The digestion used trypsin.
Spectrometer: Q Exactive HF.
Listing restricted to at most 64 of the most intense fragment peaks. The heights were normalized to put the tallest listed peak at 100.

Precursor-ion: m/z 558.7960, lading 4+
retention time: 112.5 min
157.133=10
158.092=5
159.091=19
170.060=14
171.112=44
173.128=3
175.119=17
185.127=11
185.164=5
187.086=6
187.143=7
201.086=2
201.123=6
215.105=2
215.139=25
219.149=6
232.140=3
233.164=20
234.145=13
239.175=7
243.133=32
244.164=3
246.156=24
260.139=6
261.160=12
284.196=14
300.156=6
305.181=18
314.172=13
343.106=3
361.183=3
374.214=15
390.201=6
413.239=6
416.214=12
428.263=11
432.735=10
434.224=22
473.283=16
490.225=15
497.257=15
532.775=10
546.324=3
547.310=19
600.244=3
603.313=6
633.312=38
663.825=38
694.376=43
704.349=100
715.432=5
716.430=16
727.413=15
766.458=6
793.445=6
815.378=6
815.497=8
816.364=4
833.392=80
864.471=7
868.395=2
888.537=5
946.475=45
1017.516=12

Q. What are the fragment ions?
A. y2 = 234.145; y3 = 305.181; int(IEA) = 314.172; int(FIE) = 390.201; y4-18 = 416.214; b7^2+ = 432.735; y4 = 434.224; b8^2+ = 497.257; b9^2+ = 532.775; y5 = 547.310; b11^2+ = 663.825; y6 = 694.376; b6 = 727.413; y7 = 793.445; b7 = 864.471

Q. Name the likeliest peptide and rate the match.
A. RLNLTEHEAFDIVFIEASK
Probability correct: 0.99
Likely also present: VALEAC[+57.0215]VQAR, 2+, precursor 558.80. Ions: b2 = 171.112; y1 = 175.119; y2 = 246.156; b3 = 284.196; y3 = 374.214; b4 = 413.239; y4 = 473.283; y5 = 633.312; y6 = 704.349; y7 = 833.392; y8 = 946.475; y9 = 1017.516